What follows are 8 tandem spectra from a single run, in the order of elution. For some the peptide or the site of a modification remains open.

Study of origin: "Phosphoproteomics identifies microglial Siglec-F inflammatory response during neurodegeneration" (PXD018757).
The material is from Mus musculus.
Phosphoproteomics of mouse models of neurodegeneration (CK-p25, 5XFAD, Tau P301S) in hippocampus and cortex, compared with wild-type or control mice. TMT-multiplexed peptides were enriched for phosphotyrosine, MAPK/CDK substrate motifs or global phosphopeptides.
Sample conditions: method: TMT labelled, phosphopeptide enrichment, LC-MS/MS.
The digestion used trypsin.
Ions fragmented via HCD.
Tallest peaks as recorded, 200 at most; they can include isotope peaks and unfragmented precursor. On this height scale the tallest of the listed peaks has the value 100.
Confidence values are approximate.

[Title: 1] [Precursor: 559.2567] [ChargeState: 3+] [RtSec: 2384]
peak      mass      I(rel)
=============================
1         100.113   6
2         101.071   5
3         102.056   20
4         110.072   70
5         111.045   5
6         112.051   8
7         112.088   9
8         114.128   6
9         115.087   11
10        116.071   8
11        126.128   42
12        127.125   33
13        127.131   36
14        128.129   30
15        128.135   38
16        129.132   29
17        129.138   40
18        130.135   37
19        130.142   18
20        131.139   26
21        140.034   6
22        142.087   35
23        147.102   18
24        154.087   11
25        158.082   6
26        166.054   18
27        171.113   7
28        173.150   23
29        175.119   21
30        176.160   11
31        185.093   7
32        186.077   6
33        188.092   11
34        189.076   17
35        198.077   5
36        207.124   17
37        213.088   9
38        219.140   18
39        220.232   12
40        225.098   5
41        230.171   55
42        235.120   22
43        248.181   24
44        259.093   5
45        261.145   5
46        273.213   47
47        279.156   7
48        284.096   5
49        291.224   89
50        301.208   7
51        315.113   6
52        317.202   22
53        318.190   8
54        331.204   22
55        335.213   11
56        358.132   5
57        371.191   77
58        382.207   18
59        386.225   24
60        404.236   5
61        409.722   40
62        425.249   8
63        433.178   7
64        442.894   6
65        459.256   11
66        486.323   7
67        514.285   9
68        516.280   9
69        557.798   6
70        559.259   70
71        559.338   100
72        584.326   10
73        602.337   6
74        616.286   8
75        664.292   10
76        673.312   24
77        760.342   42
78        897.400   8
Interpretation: (+229.16)-SSPT(+79.97)PHSGPC(+57.02)PSR, 0.75; (+229.16)-SS(+79.97)PTPHSGPC(+57.02)PSR, 0.20
Same sequence; the site is what is uncertain.
Identified fragments, assuming the first: 175.119 [y1]; 616.286 [y5]; 673.312 [y6]; 760.342 [y7]; 897.400 [y8]; 317.202 [b1]; 404.236 [b2]; 386.225 [b2-H2O]; 584.326 [b4-H3PO4]; 664.292 [b4-H2O]; 409.722 [b6-H3PO4 2+]; 315.113 [int GPC(+57.02)]; 110.072 [immonium H]; 112.088 [immonium R-NH3]; 230.171 [tag ion]; 126.128 [tag reporter]; 127.125 [tag reporter]; 127.131 [tag reporter]; 128.129 [tag reporter]; 128.135 [tag reporter]; 129.132 [tag reporter]; 129.138 [tag reporter]; 130.135 [tag reporter]; 130.142 [tag reporter]; 131.139 [tag reporter]

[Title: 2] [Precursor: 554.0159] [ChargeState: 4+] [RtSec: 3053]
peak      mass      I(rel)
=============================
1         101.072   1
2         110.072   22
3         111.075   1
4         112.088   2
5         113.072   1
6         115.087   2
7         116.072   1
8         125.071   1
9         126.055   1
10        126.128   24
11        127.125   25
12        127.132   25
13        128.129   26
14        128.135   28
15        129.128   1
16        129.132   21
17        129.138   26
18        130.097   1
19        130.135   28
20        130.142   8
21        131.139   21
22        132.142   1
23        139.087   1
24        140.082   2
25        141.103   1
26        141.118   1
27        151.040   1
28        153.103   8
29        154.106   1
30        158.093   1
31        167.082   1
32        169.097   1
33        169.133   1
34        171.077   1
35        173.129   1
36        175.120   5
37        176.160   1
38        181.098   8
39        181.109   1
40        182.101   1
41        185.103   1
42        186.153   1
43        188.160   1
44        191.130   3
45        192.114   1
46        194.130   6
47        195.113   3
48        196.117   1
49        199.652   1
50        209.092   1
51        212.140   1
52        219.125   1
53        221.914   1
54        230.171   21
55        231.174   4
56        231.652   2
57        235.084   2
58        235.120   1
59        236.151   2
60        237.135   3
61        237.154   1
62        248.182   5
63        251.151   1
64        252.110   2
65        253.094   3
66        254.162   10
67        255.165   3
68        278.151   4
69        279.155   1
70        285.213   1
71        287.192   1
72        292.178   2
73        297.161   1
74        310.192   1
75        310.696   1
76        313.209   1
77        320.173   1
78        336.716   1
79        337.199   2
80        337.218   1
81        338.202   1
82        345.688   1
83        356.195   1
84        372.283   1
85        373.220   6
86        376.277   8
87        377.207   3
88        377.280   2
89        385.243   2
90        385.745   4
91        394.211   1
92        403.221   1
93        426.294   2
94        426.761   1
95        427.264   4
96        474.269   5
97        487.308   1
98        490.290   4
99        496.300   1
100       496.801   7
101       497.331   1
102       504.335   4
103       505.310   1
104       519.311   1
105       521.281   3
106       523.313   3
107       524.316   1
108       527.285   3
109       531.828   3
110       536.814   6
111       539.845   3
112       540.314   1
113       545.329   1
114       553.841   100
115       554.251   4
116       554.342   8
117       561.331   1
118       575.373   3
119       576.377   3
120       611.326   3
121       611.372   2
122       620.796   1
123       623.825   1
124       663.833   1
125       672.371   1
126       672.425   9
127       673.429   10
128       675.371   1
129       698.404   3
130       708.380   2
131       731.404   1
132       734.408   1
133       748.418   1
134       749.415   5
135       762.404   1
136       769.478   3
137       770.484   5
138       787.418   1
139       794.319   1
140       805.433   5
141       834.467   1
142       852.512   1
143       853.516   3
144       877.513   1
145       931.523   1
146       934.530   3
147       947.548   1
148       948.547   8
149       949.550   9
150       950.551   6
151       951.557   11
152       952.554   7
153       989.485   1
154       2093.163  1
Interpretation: (+229.16)-M(+15.99)IANSLNHDS(+79.97)PPHTPTR, 0.95; (+229.16)-M(+15.99)IANS(+79.97)LNHDSPPHTPTR, 0.05
Same sequence; the site is what is uncertain.
PTMs: a TMT 6/10/11-plex tag on the N-terminus, oxidation on M1 and phosphorylation on S10
Calculated mass: 2212.0299 Da
Error: +2.1 ppm
Share of listed intensity explained: 47%
Bond coverage: 11 of 16
Identified fragments, assuming the first: 175.120 [y1]; 373.220 [y3]; 474.269 [y4]; 611.326 [y5]; 708.380 [y6]; 805.433 [y7]; 403.221 [y7 2+]; 377.207 [b1]; 490.290 [b2]; 561.331 [b3]; 675.371 [b4]; 762.404 [b5]; 158.093 [y1-NH3]; 356.195 [y3-NH3]; 297.161 [y5-H2O 2+]; 345.688 [y6-H2O 2+]; 787.418 [y7-H2O]; 394.211 [y7-H2O 2+]; 989.485 [y9-H3PO4]; 620.796 [y11-H3PO4 2+]; 426.294 [b2-CH4SO]; 497.331 [b3-CH4SO]; 611.372 [b4-CH4SO]; 698.404 [b5-CH4SO]; 734.408 [a5]; 110.072 [immonium H]; 112.088 [immonium R-NH3]; 230.171 [tag ion]; 126.128 [tag reporter]; 127.125 [tag reporter]; 127.132 [tag reporter]; 128.129 [tag reporter]; 128.135 [tag reporter]; 129.128 [tag reporter]; 129.132 [tag reporter]; 129.138 [tag reporter]; 130.135 [tag reporter]; 130.142 [tag reporter]; 131.139 [tag reporter]; 111.075 [immonium H M+1]; 132.142 [tag reporter M+1]; 231.174 [tag ion M+1]

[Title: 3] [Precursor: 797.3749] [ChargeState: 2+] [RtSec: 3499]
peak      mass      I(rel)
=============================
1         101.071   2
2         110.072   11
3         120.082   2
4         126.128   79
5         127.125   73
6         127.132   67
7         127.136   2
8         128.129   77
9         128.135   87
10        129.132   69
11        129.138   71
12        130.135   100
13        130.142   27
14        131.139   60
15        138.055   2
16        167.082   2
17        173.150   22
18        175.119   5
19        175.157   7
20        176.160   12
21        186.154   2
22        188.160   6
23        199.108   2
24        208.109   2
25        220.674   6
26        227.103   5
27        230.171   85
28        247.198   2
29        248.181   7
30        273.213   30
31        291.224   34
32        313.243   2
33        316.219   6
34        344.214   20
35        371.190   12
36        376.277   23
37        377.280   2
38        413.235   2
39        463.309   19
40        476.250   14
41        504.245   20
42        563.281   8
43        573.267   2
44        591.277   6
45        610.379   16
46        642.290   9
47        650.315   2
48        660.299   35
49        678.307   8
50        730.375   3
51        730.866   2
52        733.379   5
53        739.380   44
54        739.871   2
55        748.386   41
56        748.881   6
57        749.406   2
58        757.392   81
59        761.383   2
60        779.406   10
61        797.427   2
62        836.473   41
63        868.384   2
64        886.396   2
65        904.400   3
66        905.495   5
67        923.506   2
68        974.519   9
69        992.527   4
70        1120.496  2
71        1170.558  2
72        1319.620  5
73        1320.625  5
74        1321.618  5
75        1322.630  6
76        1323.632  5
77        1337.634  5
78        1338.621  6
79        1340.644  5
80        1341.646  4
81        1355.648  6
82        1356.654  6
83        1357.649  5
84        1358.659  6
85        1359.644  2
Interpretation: (+229.16)-NC(+57.02)SS(+79.97)PEFSK(+229.16), 0.95
PTMs: a TMT 6/10/11-plex tag on the N-terminus, carbamidomethylation on C2, phosphorylation on S4 and a TMT 6/10/11-plex tag on K9
Calculated mass: 1592.7312 Da
Error: +2.6 ppm
Share of listed intensity explained: 71%
Bond coverage: 7 of 8
Identified fragments: 376.277 [y1]; 463.309 [y2]; 610.379 [y3]; 836.473 [y5]; 344.214 [b1]; 504.245 [b2]; 591.277 [b3]; 905.495 [y6-H3PO4]; 992.527 [y7-H3PO4]; 573.267 [b3-H2O]; 660.299 [b4-H3PO4]; 886.396 [b6-H3PO4]; 1120.496 [b8-H3PO4]; 316.219 [a1]; 476.250 [a2]; 563.281 [a3]; 748.386 [prec-H3PO4 2+]; 120.082 [immonium F]; 230.171 [tag ion]; 126.128 [tag reporter]; 127.125 [tag reporter]; 127.132 [tag reporter]; 127.136 [tag reporter]; 128.129 [tag reporter]; 128.135 [tag reporter]; 129.132 [tag reporter]; 129.138 [tag reporter]; 130.135 [tag reporter]; 130.142 [tag reporter]; 131.139 [tag reporter]; 377.280 [y1 M+1]; 748.881 [prec-H3PO4 2+ M+1]

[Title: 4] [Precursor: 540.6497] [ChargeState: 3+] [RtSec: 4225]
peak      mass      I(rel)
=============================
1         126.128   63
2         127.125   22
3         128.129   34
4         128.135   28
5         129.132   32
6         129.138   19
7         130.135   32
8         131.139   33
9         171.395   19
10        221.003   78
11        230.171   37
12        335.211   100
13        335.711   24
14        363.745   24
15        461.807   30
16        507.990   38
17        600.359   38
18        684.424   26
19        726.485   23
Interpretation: (+229.16)-TSLS(+79.97)PVPK(+229.16)PR, 0.40; (+229.16)-TS(+79.97)LSPVPK(+229.16)PR, 0.10; (+229.16)-T(+79.97)SLSPVPK(+229.16)PR, 0.10
Same sequence; the site is what is uncertain.
Identified fragments, assuming the first: 726.485 [y4]; 363.745 [y4 2+]; 461.807 [y6 2+]; 600.359 [b4-H3PO4]; 507.990 [prec-H3PO4 3+]; 230.171 [tag ion]; 126.128 [tag reporter]; 127.125 [tag reporter]; 128.129 [tag reporter]; 128.135 [tag reporter]; 129.132 [tag reporter]; 129.138 [tag reporter]; 130.135 [tag reporter]; 131.139 [tag reporter]

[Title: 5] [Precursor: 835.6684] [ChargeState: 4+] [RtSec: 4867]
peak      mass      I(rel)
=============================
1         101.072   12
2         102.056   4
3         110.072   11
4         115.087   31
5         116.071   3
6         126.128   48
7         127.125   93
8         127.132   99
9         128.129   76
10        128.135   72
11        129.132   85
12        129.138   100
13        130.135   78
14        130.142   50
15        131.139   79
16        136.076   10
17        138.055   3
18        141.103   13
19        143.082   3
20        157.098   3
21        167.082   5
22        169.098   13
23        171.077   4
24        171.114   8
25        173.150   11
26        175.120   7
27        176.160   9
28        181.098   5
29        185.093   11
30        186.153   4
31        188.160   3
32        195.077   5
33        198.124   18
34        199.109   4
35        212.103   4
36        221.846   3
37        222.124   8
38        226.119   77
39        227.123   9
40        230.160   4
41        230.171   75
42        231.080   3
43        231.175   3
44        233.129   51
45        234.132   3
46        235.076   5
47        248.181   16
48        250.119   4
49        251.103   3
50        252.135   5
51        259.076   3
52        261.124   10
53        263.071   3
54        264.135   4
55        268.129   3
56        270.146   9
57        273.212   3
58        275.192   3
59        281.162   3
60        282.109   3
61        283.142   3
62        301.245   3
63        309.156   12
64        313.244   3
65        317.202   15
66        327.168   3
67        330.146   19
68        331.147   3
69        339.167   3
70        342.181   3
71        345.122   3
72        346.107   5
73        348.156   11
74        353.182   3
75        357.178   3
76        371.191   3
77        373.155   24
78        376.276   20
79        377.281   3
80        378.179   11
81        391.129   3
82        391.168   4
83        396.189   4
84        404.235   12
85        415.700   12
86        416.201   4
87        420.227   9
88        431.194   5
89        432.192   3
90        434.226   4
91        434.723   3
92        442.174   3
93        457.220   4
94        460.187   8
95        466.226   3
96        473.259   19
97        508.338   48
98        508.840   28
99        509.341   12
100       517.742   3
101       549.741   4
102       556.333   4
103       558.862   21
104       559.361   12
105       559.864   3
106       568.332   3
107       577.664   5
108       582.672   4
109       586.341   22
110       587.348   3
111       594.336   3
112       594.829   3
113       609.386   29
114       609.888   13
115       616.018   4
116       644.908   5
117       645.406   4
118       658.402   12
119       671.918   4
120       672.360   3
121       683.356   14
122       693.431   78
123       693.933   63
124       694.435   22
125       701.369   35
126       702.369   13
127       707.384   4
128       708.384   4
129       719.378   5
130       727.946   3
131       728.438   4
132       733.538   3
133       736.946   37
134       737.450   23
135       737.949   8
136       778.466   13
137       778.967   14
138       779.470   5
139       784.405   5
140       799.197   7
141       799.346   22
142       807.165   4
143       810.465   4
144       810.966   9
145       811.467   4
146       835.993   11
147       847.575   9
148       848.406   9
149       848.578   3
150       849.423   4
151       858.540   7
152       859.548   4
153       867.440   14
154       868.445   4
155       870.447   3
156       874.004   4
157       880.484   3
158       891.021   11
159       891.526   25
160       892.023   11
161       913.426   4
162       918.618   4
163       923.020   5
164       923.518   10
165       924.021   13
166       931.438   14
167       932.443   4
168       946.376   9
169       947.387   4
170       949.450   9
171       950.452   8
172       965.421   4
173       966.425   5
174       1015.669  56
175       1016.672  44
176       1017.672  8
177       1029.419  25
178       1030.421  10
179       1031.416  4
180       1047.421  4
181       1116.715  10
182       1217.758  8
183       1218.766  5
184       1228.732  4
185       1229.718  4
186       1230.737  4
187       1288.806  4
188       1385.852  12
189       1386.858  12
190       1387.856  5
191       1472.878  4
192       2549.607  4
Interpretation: (+229.16)-SSS(+79.97)LDM(+15.99)TPYSTPQM(+15.99)SPATTPANK(+229.16)K(+229.16), 0.95
PTMs: a TMT 6/10/11-plex tag on the N-terminus, phosphorylation on S3, oxidation on M6, oxidation on M14, a TMT 6/10/11-plex tag on K23 and a TMT 6/10/11-plex tag on K24
Calculated mass: 3338.6384 Da
Error: +1.8 ppm
Share of listed intensity explained: 72%
Bond coverage: 17 of 23
Identified fragments: 376.276 [y1]; 733.538 [y2]; 847.575 [y3]; 918.618 [y4]; 1015.669 [y5]; 508.338 [y5 2+]; 1116.715 [y6]; 558.862 [y6 2+]; 1217.758 [y7]; 609.386 [y7 2+]; 1288.806 [y8]; 644.908 [y8 2+]; 1385.852 [y9]; 693.431 [y9 2+]; 1472.878 [y10]; 736.946 [y10 2+]; 810.465 [y11 2+]; 923.020 [y13 2+]; 317.202 [b1]; 404.235 [b2]; 799.346 [b5]; 946.376 [b6]; 1047.421 [b7]; 727.946 [y10-H2O 2+]; 728.438 [y10-NH3 2+]; 778.466 [y11-CH4SO 2+]; 891.021 [y13-CH4SO 2+]; 473.259 [b3-H3PO4]; 586.341 [b4-H3PO4]; 701.369 [b5-H3PO4]; 848.406 [b6-H3PO4]; 949.450 [b7-H3PO4]; 1029.419 [b7-H2O]; 252.135 [int PAT-H2O]; 270.146 [int PAT]; 283.142 [int PAN]; 309.156 [int TPQ-H2O]; 327.168 [int TPQ]; 330.146 [int PYS-H2O]; 348.156 [int PYS]; 357.178 [int SPAT]; 371.191 [int PATT]; 373.155 [int PQM(+15.99)]; 460.187 [int PQM(+15.99)S]; 101.072 [immonium Q]; 136.076 [immonium Y]; 230.171 [tag ion]; 126.128 [tag reporter]; 127.125 [tag reporter]; 127.132 [tag reporter]; 128.129 [tag reporter]; 128.135 [tag reporter]; 129.132 [tag reporter]; 129.138 [tag reporter]; 130.135 [tag reporter]; 130.142 [tag reporter]; 131.139 [tag reporter]; 231.175 [tag ion M+1]; 331.147 [int PYS-H2O M+1]; 377.281 [y1 M+1]; 508.840 [y5 2+ M+1]; 509.341 [y5 2+ M+2]; 559.361 [y6 2+ M+1]; 559.864 [y6 2+ M+2]; 587.348 [b4-H3PO4 M+1]; 609.888 [y7 2+ M+1]; 645.406 [y8 2+ M+1]; 693.933 [y9 2+ M+1]; 694.435 [y9 2+ M+2]; 702.369 [b5-H3PO4 M+1]; 737.450 [y10 2+ M+1]; 737.949 [y10 2+ M+2]; 778.967 [y11-CH4SO 2+ M+1]; 779.470 [y11-CH4SO 2+ M+2]; 848.578 [y3 M+1]; 923.518 [y13 2+ M+1]; 924.021 [y13 2+ M+2]; 947.387 [b6 M+1]; 950.452 [b7-H3PO4 M+1]; 1016.672 [y5 M+1]; 1017.672 [y5 M+2]; 1030.421 [b7-H2O M+1]; 1031.416 [b7-H2O M+2]; 1218.766 [y7 M+1]; 1386.858 [y9 M+1]; 1387.856 [y9 M+2]

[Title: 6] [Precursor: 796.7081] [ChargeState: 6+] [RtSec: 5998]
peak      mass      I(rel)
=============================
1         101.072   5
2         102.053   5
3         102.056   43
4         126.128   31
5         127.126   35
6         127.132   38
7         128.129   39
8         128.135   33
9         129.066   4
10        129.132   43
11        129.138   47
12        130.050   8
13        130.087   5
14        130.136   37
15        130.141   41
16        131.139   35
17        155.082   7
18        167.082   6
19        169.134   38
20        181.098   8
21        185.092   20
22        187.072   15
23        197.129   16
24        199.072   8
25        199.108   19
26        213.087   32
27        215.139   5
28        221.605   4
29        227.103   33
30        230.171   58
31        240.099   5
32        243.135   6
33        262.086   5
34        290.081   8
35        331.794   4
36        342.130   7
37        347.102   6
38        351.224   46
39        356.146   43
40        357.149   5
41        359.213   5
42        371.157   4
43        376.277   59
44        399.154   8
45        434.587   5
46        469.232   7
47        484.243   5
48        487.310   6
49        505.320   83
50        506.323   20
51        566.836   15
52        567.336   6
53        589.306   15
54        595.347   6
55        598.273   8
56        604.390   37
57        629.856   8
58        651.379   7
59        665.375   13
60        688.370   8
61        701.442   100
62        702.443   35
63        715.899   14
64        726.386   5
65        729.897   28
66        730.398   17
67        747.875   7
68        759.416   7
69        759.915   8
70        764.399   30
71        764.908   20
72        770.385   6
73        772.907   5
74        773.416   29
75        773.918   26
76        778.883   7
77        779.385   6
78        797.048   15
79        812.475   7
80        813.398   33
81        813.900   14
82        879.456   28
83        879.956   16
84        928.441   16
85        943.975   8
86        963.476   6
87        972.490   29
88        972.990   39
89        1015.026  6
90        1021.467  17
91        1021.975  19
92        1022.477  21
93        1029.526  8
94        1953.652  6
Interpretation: (+229.16)-ETEVSK(+229.16)GS(+79.97)AESPDEGITTTEGEGEC(+57.02)EQTPEELEPVEK(+229.16), 0.85
PTMs: a TMT 6/10/11-plex tag on the N-terminus, a TMT 6/10/11-plex tag on K6, phosphorylation on S8, carbamidomethylation on C25 and a TMT 6/10/11-plex tag on K37
Calculated mass: 4774.2036 Da
Error: +0.3 ppm
Share of listed intensity explained: 88%
Bond coverage: 12 of 36
Identified fragments: 376.277 [y1]; 505.320 [y2]; 604.390 [y3]; 701.442 [y4]; 351.224 [y4 2+]; 359.213 [b1]; 589.306 [b3]; 688.370 [b4]; 566.836 [b6 2+]; 595.347 [b7 2+]; 778.883 [b10 2+]; 928.441 [b13 2+]; 1021.467 [b15 2+]; 487.310 [y2-H2O]; 812.475 [y5-H2O]; 629.856 [b8-H3PO4 2+]; 665.375 [b9-H3PO4 2+]; 729.897 [b10-H3PO4 2+]; 773.416 [b11-H3PO4 2+]; 813.398 [b11-H2O 2+]; 879.456 [b13-H3PO4 2+]; 943.975 [b14-H3PO4 2+]; 972.490 [b15-H3PO4 2+]; 167.082 [int SP-H2O]; 169.134 [int PV-CO]; 181.098 [int TP-H2O]; 185.092 [int SP]; 187.072 [int EG]; 197.129 [int PV]; 199.108 [int TP]; 213.087 [int PD]; 215.139 [int IT]; 227.103 [int PE]; 243.135 [int EL]; 262.086 [int EC(+57.02)-CO]; 290.081 [int EC(+57.02)]; 342.130 [int PDE]; 347.102 [int GEC(+57.02)]; 356.146 [int PEE]; 399.154 [int PDEG]; 469.232 [int PEEL]; 598.273 [int PEELE]; 101.072 [immonium Q]; 102.056 [immonium E]; 230.171 [tag ion]; 126.128 [tag reporter]; 127.126 [tag reporter]; 127.132 [tag reporter]; 128.129 [tag reporter]; 128.135 [tag reporter]; 129.132 [tag reporter]; 129.138 [tag reporter]; 130.136 [tag reporter]; 130.141 [tag reporter]; 131.139 [tag reporter]; 357.149 [int PEE M+1]; 506.323 [y2 M+1]; 567.336 [b6 2+ M+1]; 702.443 [y4 M+1]; 730.398 [b10-H3PO4 2+ M+1]; 773.918 [b11-H3PO4 2+ M+1]; 779.385 [b10 2+ M+1]; 813.900 [b11-H2O 2+ M+1]; 879.956 [b13-H3PO4 2+ M+1]; 972.990 [b15-H3PO4 2+ M+1]; 1021.975 [b15 2+ M+1]; 1022.477 [b15 2+ M+2]

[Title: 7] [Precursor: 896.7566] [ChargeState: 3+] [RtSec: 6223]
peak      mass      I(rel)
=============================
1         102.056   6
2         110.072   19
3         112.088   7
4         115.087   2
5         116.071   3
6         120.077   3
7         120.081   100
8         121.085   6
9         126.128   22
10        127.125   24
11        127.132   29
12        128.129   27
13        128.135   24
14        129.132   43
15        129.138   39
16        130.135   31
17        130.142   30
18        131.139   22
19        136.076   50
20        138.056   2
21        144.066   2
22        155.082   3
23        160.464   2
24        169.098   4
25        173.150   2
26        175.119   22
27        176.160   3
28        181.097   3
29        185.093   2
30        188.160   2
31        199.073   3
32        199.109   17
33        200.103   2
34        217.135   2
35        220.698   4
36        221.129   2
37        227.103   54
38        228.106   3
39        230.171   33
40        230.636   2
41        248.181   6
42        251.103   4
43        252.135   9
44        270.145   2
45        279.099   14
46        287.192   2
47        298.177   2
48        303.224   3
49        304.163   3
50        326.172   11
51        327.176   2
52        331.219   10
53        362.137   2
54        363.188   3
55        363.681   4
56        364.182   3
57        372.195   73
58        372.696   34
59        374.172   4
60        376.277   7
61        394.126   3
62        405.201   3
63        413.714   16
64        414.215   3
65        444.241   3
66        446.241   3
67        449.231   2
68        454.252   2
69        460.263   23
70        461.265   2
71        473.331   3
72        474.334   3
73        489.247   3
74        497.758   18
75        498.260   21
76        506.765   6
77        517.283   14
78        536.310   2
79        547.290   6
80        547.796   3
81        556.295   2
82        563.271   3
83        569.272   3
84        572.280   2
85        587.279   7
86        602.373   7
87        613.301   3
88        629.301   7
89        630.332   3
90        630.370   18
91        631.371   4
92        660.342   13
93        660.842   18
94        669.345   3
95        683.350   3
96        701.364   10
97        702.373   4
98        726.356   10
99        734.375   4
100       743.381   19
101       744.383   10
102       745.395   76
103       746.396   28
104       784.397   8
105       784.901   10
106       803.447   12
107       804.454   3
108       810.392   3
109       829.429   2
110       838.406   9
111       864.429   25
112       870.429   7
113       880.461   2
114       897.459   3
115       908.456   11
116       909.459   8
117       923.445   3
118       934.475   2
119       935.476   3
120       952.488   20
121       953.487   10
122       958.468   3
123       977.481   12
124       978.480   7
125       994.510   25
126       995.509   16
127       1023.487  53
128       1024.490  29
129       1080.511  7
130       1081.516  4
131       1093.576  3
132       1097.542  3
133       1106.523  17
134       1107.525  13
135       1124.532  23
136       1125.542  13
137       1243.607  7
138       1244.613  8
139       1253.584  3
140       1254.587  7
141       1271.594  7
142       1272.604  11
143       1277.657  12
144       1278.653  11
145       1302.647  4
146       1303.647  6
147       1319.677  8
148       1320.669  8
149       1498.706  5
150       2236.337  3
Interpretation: (+229.16)-TEGLDYDTFPEVPAT(+79.97)PGERER, 0.99
PTMs: a TMT 6/10/11-plex tag on the N-terminus and phosphorylation on T15
Calculated mass: 2687.2319 Da
Error: +6.0 ppm
Share of listed intensity explained: 79%
Bond coverage: 13 of 20
Identified fragments: 175.119 [y1]; 304.163 [y2]; 230.636 [y3 2+]; 743.381 [y6]; 372.195 [y6 2+]; 331.219 [b1]; 460.263 [b2]; 517.283 [b3]; 630.370 [b4]; 745.395 [b5]; 908.456 [b6]; 1023.487 [b7]; 1124.532 [b8]; 1271.594 [b9]; 572.280 [y4-NH3]; 629.301 [y5-NH3]; 726.356 [y6-NH3]; 363.188 [y6-H2O 2+]; 363.681 [y6-NH3 2+]; 413.714 [y7-H3PO4 2+]; 449.231 [y8-H3PO4 2+]; 994.510 [y9-H3PO4]; 497.758 [y9-H3PO4 2+]; 1093.576 [y10-H3PO4]; 547.290 [y10-H3PO4 2+]; 587.279 [y10-H2O 2+]; 1319.677 [y12-H3PO4]; 660.342 [y12-H3PO4 2+]; 784.397 [y14-H3PO4 2+]; 923.445 [y16-H3PO4 2+]; 1106.523 [b8-H2O]; 1253.584 [b9-H2O]; 303.224 [a1]; 602.373 [a4]; 880.461 [a6]; 1243.607 [a9]; 155.082 [int PG]; 169.098 [int PA]; 199.109 [int PE-CO]; 227.103 [int PE]; 251.103 [int DY-CO]; 279.099 [int DY]; 326.172 [int PEV]; 374.172 [int FPE]; 394.126 [int DYD]; 569.272 [int PGERE]; 102.056 [immonium E]; 112.088 [immonium R-NH3]; 120.081 [immonium F]; 136.076 [immonium Y]; 230.171 [tag ion]; 126.128 [tag reporter]; 127.125 [tag reporter]; 127.132 [tag reporter]; 128.129 [tag reporter]; 128.135 [tag reporter]; 129.132 [tag reporter]; 129.138 [tag reporter]; 130.135 [tag reporter]; 130.142 [tag reporter]; 131.139 [tag reporter]; 121.085 [immonium F M+1]; 228.106 [int PE M+1]; 327.176 [int PEV M+1]; 364.182 [y6-NH3 2+ M+1]; 372.696 [y6 2+ M+1]; 414.215 [y7-H3PO4 2+ M+1]; 461.265 [b2 M+1]; 498.260 [y9-H3PO4 2+ M+1]; 547.796 [y10-H3PO4 2+ M+1]; 631.371 [b4 M+1]; 660.842 [y12-H3PO4 2+ M+1]; 744.383 [y6 M+1]; 746.396 [b5 M+1]; 784.901 [y14-H3PO4 2+ M+1]; 909.459 [b6 M+1]; 995.509 [y9-H3PO4 M+1]; 1024.490 [b7 M+1]; 1107.525 [b8-H2O M+1]; 1125.542 [b8 M+1]; 1244.613 [a9 M+1]

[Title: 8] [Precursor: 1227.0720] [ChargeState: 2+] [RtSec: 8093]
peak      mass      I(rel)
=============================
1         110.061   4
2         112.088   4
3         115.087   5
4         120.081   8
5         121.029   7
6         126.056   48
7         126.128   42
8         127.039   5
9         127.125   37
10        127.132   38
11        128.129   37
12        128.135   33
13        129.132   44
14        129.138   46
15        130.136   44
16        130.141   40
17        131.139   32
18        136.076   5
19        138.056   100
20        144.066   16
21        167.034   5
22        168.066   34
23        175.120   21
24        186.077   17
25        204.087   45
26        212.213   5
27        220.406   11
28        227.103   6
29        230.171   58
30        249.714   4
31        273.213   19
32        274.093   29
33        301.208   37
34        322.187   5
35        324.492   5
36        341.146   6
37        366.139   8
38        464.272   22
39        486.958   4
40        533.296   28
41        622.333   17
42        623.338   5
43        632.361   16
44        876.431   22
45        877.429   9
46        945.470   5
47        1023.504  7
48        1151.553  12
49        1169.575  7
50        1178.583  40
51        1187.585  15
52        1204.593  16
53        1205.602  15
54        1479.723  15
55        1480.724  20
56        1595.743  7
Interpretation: (+229.16)-AYS(+79.97)VEDFQPENLESGGVFR, 0.99
PTMs: a TMT 6/10/11-plex tag on the N-terminus and phosphorylation on S3
Calculated mass: 2452.1151 Da
Error: +5.9 ppm
Share of listed intensity explained: 64%
Bond coverage: 7 of 18
Identified fragments: 175.120 [y1]; 322.187 [y2]; 622.333 [y6]; 1204.593 [y11]; 1479.723 [y13]; 301.208 [b1]; 464.272 [b2]; 533.296 [b3-H3PO4]; 632.361 [b4-H3PO4]; 876.431 [b6-H3PO4]; 1023.504 [b7-H3PO4]; 1151.553 [b8-H3PO4]; 273.213 [a1]; 341.146 [int PEN]; 112.088 [immonium R-NH3]; 120.081 [immonium F]; 136.076 [immonium Y]; 230.171 [tag ion]; 126.128 [tag reporter]; 127.125 [tag reporter]; 127.132 [tag reporter]; 128.129 [tag reporter]; 128.135 [tag reporter]; 129.132 [tag reporter]; 129.138 [tag reporter]; 130.136 [tag reporter]; 130.141 [tag reporter]; 131.139 [tag reporter]; 623.338 [y6 M+1]; 877.429 [b6-H3PO4 M+1]; 1205.602 [y11 M+1]; 1480.724 [y13 M+1]